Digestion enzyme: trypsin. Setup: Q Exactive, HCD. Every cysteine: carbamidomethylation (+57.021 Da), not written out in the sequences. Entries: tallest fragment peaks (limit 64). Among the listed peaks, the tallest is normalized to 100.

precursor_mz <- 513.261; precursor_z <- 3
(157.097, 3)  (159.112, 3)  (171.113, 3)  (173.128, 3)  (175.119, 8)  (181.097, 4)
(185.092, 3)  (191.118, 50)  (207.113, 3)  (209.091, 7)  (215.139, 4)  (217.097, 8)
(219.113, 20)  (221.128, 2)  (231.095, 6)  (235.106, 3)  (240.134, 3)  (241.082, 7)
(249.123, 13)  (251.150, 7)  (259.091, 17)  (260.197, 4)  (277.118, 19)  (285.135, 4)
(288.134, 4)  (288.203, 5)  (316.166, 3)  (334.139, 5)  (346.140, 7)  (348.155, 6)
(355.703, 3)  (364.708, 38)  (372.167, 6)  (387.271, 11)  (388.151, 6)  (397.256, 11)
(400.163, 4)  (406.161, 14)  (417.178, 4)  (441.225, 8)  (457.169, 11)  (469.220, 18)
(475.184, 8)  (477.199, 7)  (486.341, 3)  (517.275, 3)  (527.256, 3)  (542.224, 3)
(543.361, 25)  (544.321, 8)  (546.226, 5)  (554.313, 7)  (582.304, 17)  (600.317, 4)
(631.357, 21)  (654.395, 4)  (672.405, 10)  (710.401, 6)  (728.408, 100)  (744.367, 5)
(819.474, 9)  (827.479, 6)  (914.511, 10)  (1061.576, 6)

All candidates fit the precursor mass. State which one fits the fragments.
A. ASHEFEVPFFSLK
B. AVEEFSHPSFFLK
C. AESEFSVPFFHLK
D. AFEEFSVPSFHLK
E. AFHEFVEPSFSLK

Choose D, AFEEFSVPSFHLK. b and y ions matched in the spectrum: 1 for A, 2 for B, 3 for C, 12 for D and 2 for E.

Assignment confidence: 0.99
Annotated peaks:
ion	m/z
internal-PS-CO	157.097
internal-PS	185.092
a2	191.118
internal-FS-CO	207.113
internal-FS-H2O	217.097
b2	219.113
internal-EE-CO	231.095
internal-FS	235.106
internal-EE-H2O	241.082
internal-FE-CO	249.123
internal-HL	251.150
internal-EE	259.091
y2	260.197
internal-FE	277.118
internal-FH	285.135
b3	348.155
y6-H2O(2+)	355.703
y6(2+)	364.708
internal-SFH	372.167
internal-FEE-H2O	388.151
y3	397.256
internal-FEE	406.161
internal-PSFH	469.220
b4	477.199
y4	544.321
internal-PSFHL	582.304
y5	631.357
y6-H2O	710.401
y6	728.408
y7	827.479
y8	914.511
y9	1061.576